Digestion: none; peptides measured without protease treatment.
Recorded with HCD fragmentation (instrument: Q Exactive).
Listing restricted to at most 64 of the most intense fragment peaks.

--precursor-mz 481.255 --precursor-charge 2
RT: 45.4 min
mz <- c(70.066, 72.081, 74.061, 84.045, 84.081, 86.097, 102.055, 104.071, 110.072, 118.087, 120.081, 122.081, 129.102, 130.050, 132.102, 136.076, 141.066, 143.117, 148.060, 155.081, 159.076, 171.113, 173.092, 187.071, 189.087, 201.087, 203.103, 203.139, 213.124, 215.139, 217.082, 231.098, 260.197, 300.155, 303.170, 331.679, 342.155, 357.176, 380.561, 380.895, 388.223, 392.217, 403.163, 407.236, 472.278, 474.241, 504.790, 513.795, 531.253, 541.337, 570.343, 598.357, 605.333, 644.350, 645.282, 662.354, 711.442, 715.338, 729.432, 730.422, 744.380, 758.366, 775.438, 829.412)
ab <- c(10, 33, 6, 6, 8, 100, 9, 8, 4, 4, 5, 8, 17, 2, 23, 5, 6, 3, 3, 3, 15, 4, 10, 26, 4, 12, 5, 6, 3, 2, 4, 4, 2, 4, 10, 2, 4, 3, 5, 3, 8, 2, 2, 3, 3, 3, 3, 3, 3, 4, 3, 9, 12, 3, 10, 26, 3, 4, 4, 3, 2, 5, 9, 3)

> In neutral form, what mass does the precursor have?
Multiplying (m/z − 1.00728) by 2 gives a neutral mass of 960.495 Da.

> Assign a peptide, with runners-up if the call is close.
GELGPTM[+15.9949]KL [99%]

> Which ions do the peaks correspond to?
m/z 86.097: L/I immonium
m/z 187.071: b2
m/z 662.354: y6
m/z 132.102: y1
m/z 159.076: a2
m/z 605.333: y5
m/z 70.066: P immonium
m/z 303.170: y5++
m/z 102.055: E immonium
m/z 775.438: y7
m/z 598.357: y6-CH4SO
m/z 84.081: K-NH3 immonium
m/z 388.223: y7++
m/z 84.045: E-H2O immonium
m/z 74.061: T immonium
m/z 300.155: b3
m/z 171.113: int. LG
m/z 541.337: y5-CH4SO
m/z 644.350: y6-H2O
m/z 357.176: b4
m/z 711.442: y7-CH4SO
m/z 143.117: int. LG-CO
m/z 407.236: y3
m/z 155.081: int. GP
m/z 474.241: int. PTM[+15.9949]K
m/z 331.679: y6++
m/z 403.163: int. GPTM[+15.9949]
m/z 260.197: y2

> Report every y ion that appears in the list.
y1, y2, y3, y5, y6 and y7.

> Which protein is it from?
Long-chain-fatty-acid--CoA ligase ACSBG1 (ACSBG1, Q96GR2), residues 694 to 702.

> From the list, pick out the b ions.
b2, b3 and b4.

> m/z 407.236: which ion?
It is y3 at m/z 407.236: the last 3 residues (MKL), charge 1+.